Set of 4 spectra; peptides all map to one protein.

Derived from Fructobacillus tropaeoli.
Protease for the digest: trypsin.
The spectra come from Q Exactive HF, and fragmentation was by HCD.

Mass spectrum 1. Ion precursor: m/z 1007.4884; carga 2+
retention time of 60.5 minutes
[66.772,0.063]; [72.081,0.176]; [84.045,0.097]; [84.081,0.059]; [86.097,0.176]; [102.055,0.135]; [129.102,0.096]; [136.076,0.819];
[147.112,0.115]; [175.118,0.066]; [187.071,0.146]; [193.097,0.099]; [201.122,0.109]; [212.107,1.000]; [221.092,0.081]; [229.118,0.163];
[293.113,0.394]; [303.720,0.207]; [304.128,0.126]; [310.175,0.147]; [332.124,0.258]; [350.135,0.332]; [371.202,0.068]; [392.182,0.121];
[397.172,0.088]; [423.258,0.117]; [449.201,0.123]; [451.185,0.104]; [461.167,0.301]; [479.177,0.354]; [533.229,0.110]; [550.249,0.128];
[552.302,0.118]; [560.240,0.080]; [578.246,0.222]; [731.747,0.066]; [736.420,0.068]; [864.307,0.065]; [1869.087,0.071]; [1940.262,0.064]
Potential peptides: {"EGYEVVTAGDGAEALELYK": "high, 99%"}
Matched peaks: y1 (147.11), y2 (310.18), y3 (423.26), y4 (552.30), y6 (736.42), b2 (187.07), b3 (350.14), b4 (479.18), b5 (578.25), y1-H2O (129.10), b3-H2O (332.12), b4-H2O (461.17), b5-H2O (560.24), a1 (102.06), a4 (451.19), a5 (550.25), internal-GY-CO (193.10), internal-VT (201.12), internal-GY (221.09), internal-EV (229.12), internal-YE (293.11), internal-YEV (392.18), internal-GYEV (449.20), Imm-V (72.08), Imm-E-H2O (84.05), Imm-K-NH3 (84.08), Imm-L/I (86.10), Imm-Y (136.08)

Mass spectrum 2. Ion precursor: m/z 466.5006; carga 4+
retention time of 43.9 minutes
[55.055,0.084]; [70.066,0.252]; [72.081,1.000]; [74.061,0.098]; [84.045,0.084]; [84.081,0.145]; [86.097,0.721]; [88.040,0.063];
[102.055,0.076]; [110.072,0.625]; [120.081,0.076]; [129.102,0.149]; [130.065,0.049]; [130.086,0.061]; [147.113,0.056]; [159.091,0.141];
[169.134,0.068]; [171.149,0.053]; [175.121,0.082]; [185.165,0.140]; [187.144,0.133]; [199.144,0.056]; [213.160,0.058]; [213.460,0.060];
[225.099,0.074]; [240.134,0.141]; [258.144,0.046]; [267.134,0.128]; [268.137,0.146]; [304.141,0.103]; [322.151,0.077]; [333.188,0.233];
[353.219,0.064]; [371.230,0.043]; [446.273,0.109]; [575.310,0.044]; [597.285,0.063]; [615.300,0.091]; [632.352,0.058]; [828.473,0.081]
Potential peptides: {"EKIEDVPSHPVWLGTR": "high, 99%"}
Matched peaks: y1 (175.12), y3 (333.19), y4 (446.27), y5 (632.35), y7 (828.47), y10^2+ (575.31), b2 (258.14), b3 (371.23), b5 (615.30), b2-H2O (240.13), b3-H2O (353.22), b5-H2O (597.29), a1 (102.06), internal-SH (225.10), internal-PSH-H2O (304.14), internal-PSH (322.15), Imm-P (70.07), Imm-V (72.08), Imm-T (74.06), Imm-E-H2O (84.05), Imm-K-NH3 (84.08), Imm-L/I (86.10), Imm-D (88.04), Imm-H (110.07), Imm-W (159.09)

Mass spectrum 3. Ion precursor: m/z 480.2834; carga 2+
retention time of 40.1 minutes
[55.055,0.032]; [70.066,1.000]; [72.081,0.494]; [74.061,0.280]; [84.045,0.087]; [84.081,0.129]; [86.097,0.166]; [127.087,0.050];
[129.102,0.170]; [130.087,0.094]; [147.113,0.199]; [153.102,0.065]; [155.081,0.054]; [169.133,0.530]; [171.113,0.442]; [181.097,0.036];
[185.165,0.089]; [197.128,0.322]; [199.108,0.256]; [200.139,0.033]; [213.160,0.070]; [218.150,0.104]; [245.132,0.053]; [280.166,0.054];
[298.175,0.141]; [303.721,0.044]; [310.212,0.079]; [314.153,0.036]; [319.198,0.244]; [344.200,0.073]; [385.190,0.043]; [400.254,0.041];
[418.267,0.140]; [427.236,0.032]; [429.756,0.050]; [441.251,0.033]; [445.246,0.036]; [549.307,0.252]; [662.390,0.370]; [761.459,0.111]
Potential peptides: {"TPVIMVTAK": "high, 99%"}
Matched peaks: y1 (147.11), y2 (218.15), y3 (319.20), y4 (418.27), y5 (549.31), y6 (662.39), y7 (761.46), y8^2+ (429.76), b2 (199.11), b3 (298.18), y1-H2O (129.10), y1-NH3 (130.09), y2-H2O (200.14), y4-H2O (400.25), b2-H2O (181.10), b3-H2O (280.17), a1 (74.06), a2 (171.11), internal-PV-CO (169.13), internal-VI-CO (185.17), internal-PV (197.13), internal-VI (213.16), internal-IM (245.13), internal-PVI (310.21), internal-VIM (344.20), internal-PVIM (441.25), internal-IMVT (445.25), Imm-P (70.07), Imm-V (72.08), Imm-K-NH3 (84.08), Imm-L/I (86.10)

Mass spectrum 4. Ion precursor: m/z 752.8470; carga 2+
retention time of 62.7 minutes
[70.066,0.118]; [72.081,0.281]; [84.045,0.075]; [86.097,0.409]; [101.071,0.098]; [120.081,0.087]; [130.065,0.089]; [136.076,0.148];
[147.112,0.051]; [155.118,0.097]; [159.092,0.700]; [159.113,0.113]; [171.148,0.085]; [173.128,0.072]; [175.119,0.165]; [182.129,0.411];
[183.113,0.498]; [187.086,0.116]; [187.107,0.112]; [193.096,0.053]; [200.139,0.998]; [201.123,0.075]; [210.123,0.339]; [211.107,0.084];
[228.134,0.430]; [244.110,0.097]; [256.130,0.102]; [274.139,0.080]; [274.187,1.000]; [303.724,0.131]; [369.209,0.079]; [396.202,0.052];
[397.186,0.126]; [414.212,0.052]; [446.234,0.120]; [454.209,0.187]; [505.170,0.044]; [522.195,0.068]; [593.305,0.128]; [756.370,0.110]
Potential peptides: {"QVWGYDYFGDVR": "high, 99%"}
Matched peaks: y1 (175.12), y2 (274.19), y4 (446.23), y5 (593.31), y6 (756.37), b2 (228.13), b3 (414.21), b2-H2O (210.12), b2-NH3 (211.11), b3-H2O (396.20), b3-NH3 (397.19), b4-NH3 (454.21), a1 (101.07), a2 (200.14), internal-WG (244.11), internal-WGYD (522.20), Imm-V (72.08), Imm-Q-NH3 (84.05), Imm-F (120.08), Imm-Y (136.08), Imm-W (159.09)

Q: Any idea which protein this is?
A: Transcriptional regulatory protein WalR (FTRO_0080290, A0A3F3HB24).

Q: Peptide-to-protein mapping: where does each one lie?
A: EGYEVVTAGDGAEALELYK (24-42), TPVIMVTAK (73-81), QVWGYDYFGDVR (185-196), EKIEDVPSHPVWLGTR (207-222).

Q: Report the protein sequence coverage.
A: 56 of the 237 residues, or 24%.